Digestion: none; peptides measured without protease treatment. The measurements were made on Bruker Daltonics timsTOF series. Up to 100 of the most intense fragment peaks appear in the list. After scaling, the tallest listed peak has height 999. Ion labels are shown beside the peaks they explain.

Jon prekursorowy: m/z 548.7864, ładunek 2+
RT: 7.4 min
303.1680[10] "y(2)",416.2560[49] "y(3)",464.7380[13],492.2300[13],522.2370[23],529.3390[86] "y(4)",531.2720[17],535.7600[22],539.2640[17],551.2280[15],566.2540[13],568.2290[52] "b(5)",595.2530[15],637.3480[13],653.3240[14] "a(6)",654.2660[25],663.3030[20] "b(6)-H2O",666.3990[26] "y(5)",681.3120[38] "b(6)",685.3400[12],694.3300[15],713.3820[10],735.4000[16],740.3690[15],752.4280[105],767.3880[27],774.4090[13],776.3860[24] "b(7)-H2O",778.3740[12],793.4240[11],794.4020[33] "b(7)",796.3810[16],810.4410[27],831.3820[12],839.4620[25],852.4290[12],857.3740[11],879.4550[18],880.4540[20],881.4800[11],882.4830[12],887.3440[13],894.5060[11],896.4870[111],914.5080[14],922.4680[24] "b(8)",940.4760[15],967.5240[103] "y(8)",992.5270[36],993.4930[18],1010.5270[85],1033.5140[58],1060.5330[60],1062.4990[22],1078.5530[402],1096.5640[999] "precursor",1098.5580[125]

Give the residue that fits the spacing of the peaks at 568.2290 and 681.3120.
Taking the difference yields 113.0830, in agreement with leucine or isoleucine (L/I), residue mass 113.0841.

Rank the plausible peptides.
EEATHLLQR
Confidence: good

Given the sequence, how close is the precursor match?
The deviation from the calculated m/z of 548.7909 is -8.2 ppm.

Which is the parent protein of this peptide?
Uncharacterized protein KIAA1614 (KIAA1614, Q5VZ46), residues 369 to 377.